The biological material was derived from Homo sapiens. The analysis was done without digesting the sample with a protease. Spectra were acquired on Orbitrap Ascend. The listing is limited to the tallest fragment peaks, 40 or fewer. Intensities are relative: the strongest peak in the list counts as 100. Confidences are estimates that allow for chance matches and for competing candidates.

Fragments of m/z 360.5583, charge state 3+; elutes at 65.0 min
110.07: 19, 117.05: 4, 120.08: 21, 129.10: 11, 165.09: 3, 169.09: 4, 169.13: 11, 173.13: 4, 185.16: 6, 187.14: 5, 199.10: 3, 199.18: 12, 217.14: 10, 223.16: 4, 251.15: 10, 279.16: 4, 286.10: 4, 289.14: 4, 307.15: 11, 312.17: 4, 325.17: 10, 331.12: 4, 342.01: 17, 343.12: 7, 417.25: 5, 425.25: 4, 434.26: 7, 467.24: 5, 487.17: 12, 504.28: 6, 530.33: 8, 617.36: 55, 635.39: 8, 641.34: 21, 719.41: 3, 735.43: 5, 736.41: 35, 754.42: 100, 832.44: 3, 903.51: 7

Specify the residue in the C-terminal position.
The residue is leucine or isoleucine (L/I).

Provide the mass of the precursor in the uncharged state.
Mass (neutral) 1078.653 Da, computed as (m/z − 1.00728) × 3.

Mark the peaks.
417.25 [y3 +REI], 530.33 [y4 +I], 617.36 [y5 +S], 754.42 [y6 +H], 434.26 [y7++ +I], 736.41 [y6-H2O], 425.25 [y7-H2O++], 185.16 [a2], 223.16 [int. IH-CO], 251.15 [int. IH], 110.07 [Imm-H]

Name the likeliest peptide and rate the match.
VLIHSIREI
Conf.: 99%

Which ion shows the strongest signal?
For m/z 754.42, the assignment is y6: the last 6 residues (HSIREI), charge 1+.

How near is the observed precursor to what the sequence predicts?
By calculation the m/z is 360.5572, which means an error of +3.0 ppm.

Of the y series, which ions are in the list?
y3, y4, y5, y6 and y7.

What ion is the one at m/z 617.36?
m/z 617.36 is y5: the last 5 residues (SIREI), charge 1+.